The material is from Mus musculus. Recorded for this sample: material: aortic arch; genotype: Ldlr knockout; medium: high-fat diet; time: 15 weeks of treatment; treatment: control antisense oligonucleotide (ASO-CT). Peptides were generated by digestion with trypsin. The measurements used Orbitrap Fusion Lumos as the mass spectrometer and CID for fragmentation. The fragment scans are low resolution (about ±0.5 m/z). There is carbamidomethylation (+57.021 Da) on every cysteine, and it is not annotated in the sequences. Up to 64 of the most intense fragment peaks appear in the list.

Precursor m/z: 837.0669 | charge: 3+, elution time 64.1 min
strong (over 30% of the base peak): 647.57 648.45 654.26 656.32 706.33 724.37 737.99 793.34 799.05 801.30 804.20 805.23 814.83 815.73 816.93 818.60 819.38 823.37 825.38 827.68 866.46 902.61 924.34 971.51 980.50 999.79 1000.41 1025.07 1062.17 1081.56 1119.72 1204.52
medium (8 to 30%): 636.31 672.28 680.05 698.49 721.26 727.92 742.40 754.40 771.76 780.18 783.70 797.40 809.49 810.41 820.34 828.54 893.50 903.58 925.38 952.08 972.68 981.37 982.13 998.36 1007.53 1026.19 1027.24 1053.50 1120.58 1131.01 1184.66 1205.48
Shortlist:
1) AAEDYGVIKTDM(+15.99)FQTVDLYEGK (0.90)
Modifications: oxidation on M12 | Chemical formula: C111H169N25O39S | Monoisotopic mass: 2508.1730 Da | Precursor mass error: +2.3 ppm | Matched intensity: 29% | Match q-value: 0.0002 | Neutral mass: 2508.179 Da
Peak labels:
y_17+++: 654.26
b_7+: 706.33
y_6+: 724.37
b_14++: 793.34
b_8+: 819.38
b_8+ isotope: 820.34
y_7+: 823.37
b_16++ or y_15-H2O++: 893.50
y_15++: 902.61
y_8+: 924.34
y_16++: 952.08
y_17++: 980.50
b_18++: 1007.53
y_18++: 1062.17
y_19++: 1119.72